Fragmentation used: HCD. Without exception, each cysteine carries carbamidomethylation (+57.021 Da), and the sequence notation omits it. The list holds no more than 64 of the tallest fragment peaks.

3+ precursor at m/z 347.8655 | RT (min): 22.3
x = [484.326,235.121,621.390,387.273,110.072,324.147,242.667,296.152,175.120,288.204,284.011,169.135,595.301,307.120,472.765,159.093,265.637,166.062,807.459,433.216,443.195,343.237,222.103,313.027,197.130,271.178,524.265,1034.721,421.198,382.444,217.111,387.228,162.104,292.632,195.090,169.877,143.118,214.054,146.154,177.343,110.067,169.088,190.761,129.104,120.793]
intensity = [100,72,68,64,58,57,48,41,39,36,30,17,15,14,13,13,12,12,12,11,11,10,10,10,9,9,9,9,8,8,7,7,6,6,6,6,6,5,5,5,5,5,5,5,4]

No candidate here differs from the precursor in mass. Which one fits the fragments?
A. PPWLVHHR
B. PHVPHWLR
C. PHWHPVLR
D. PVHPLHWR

Option: C; peptide: PHWHPVLR. The b and y ions that match come to 2 for A, 5 for B, 10 for C and 3 for D.

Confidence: high, 99%
Peak labels:
110.072: imm(H)
159.093: imm(W)
169.135: PV-CO internal
175.120: y1
197.130: PV internal
217.111: b2-H2O
235.121: b2
242.667: y4++
271.178: y2-NH3
288.204: y2
296.152: HW-CO internal
324.147: HW internal
387.273: y3
421.198: b3
472.765: y7++
484.326: y4
621.390: y5
807.459: y6